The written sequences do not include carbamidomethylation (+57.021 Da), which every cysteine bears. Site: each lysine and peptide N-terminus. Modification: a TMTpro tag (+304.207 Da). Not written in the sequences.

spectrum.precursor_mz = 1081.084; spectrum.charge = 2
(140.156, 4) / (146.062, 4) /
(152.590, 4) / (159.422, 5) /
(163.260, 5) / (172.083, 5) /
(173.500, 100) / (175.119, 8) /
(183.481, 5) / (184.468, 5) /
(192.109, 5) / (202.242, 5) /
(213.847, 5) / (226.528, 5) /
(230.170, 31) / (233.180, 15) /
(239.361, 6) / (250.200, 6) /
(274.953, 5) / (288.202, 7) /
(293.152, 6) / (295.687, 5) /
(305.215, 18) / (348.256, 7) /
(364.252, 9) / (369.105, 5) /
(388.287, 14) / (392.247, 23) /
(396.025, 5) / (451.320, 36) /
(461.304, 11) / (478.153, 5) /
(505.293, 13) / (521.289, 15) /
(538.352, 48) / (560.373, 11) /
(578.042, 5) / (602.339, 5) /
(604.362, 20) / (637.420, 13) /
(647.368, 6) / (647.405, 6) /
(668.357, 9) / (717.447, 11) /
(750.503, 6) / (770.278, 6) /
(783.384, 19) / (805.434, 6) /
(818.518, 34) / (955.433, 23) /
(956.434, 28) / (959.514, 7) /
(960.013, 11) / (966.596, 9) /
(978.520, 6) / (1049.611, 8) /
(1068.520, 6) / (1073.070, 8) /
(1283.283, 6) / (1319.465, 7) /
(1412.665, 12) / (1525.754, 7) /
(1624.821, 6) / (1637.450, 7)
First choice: SEFDGDLQSQLVSK
Estimated confidence: confident, 99%
Close rivals: none found
Modified residues: only the fixed ones; Formula: C82[13C]14H155N19[15N]4O32; Calculated mass: 2160.1560 Da; Intensity explained: 30%; Cleavages seen: 10 of 13; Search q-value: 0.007; Observed mass: 2160.153 Da; Order not fixed by the main ion series: G5-D6, Q8-Q10
Peak identities:
ion	m/z
whole tag	305.215
a1	364.252
b1	392.247
y1	451.320
b2	521.289
y2	538.352
y3	637.420
b3	668.357
y4	750.503
b4	783.384
b6	955.433
b7	1068.520

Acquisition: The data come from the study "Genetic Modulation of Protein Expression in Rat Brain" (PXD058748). The sample comes from Rattus norvegicus. Experimental condition: material: whole brain. Cleavage enzyme: trypsin. Instrument = Orbitrap Fusion; fragmentation = HCD.